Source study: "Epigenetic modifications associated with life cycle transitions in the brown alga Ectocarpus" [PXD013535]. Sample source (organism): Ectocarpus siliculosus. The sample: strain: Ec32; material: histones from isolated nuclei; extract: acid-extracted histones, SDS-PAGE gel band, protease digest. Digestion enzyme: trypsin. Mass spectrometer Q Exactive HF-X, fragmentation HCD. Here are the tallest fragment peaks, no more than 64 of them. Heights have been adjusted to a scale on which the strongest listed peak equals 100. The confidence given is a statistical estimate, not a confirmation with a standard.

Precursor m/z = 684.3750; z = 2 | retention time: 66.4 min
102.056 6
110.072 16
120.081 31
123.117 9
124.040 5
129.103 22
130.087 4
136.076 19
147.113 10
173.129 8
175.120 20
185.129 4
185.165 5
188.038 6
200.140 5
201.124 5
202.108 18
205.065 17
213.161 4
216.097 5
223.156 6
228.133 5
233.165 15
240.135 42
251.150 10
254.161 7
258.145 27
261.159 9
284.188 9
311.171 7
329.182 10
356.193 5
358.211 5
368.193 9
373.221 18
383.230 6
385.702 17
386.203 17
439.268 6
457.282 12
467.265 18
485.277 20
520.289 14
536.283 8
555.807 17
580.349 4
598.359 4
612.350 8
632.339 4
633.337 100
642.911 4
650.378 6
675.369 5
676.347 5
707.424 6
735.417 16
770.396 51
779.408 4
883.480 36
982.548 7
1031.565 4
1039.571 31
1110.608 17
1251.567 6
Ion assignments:
y1 +R: 175.120
y3 +PT: 373.221
y4 +Y: 536.283
y5 +P: 633.337
y6 +H: 770.396
y6(2+): 385.702
y7 +I: 883.480
y8 +V: 982.548
y9 +G: 1039.571
y9(2+): 520.289
y10 +A: 1110.608
y10(2+): 555.807
y11(2+) +L: 612.350
b3 +GSL: 258.145
b4 +A: 329.182
b5 +G: 386.203
b6 +V: 485.277
b7 +I: 598.359
b8 +H: 735.417
y3-NH3: 356.193
b3-H2O: 240.135
b4-H2O: 311.171
b5-H2O: 368.193
b6-H2O: 467.265
b7-H2O: 580.349
a5: 358.211
a8: 707.424
prec-H2O(2+): 675.369
SL-CO internal: 173.129
LA internal: 185.129
VI-CO internal: 185.165
SL internal: 201.124
VI internal: 213.161
IH-CO internal: 223.156
AGV internal: 228.133
IH internal: 251.150
imm H: 110.072
imm Y: 136.076
ID: GSLAGVIHPYPTR
Assignment confidence: 99%
Modified residues: none; Molecular formula: C62H98N18O17; Intensity explained: 72%; Bond coverage: 10 of 12; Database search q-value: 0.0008; From protein: Mercuric reductase A (Esi_0098_0083, D7G9I3); Taxon: Ectocarpus siliculosus; Observed mass: 1366.735 Da; Cleavage: one end was not made by the enzyme